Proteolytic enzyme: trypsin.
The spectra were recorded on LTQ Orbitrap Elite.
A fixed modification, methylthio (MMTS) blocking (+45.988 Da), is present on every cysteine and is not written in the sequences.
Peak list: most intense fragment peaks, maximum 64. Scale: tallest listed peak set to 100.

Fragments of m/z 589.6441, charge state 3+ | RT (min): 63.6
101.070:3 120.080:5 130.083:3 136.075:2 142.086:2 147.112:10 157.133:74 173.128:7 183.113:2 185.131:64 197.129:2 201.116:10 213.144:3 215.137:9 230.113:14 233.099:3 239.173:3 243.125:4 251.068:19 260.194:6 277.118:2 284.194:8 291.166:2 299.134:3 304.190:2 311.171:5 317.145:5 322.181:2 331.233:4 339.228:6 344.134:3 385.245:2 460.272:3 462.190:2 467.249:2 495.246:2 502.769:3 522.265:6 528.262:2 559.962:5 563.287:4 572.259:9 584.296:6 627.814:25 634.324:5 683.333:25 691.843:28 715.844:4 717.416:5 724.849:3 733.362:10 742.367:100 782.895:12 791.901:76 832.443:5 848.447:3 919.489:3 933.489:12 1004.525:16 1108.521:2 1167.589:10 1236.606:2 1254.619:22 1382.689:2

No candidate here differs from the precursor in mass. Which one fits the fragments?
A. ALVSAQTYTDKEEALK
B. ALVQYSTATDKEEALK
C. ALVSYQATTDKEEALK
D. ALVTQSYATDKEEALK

Best fit: D
Matches (b and y ions) = 13 for A, 15 for B, 13 for C and 22 for D.

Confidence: 99%
Explained peaks:
| m/z | ion |
|---|---|
| 101.070 | immonium Q |
| 136.075 | immonium Y |
| 147.112 | y1 |
| 157.133 | a2 |
| 185.131 | b2 |
| 230.113 | internal TQ |
| 260.194 | y2 |
| 284.194 | b3 |
| 299.134 | internal TQS-H2O |
| 317.145 | internal TQS |
| 331.233 | y3 |
| 385.245 | b4 |
| 460.272 | y4 |
| 467.249 | y8^2+ |
| 495.246 | y13^3+ |
| 502.769 | y9^2+ |
| 584.296 | y10^2+ |
| 627.814 | y11^2+ |
| 683.333 | y12-NH3^2+ |
| 691.843 | y12^2+ |
| 717.416 | y6 |
| 733.362 | y13-H2O^2+ |
| 742.367 | y13^2+ |
| 782.895 | y14-H2O^2+ |
| 791.901 | y14^2+ |
| 832.443 | y7 |
| 848.447 | y15^2+ |
| 933.489 | y8 |
| 1004.525 | y9 |
| 1167.589 | y10 |
| 1236.606 | y11-H2O |
| 1254.619 | y11 |
| 1382.689 | y12 |